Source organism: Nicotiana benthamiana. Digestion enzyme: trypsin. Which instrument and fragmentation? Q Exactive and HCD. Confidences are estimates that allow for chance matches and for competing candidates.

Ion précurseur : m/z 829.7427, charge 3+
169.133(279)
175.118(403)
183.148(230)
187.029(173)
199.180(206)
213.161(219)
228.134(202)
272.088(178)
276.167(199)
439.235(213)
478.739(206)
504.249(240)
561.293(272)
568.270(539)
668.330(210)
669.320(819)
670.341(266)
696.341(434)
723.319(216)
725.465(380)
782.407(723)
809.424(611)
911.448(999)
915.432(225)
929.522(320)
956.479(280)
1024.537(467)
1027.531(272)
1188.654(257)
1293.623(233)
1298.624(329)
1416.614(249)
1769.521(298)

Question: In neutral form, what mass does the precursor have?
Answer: 2486.206 Da, i.e. (m/z − 1.00728) × 3.

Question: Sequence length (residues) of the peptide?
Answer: A total of 21 residues.

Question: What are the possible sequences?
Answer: LPDC(+57.02)PIIFASDSFLELTEYTR (0.99)

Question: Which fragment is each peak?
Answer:
175.118 y1
276.167 y2
439.235 y3
568.270 y4
669.320 y5
782.407 y6
911.448 y7
1024.537 y8
696.341 b6
809.424 b7
956.479 b8
1027.531 b9
504.249 y8-NH3^2
1298.624 b12-H2O
183.148 a2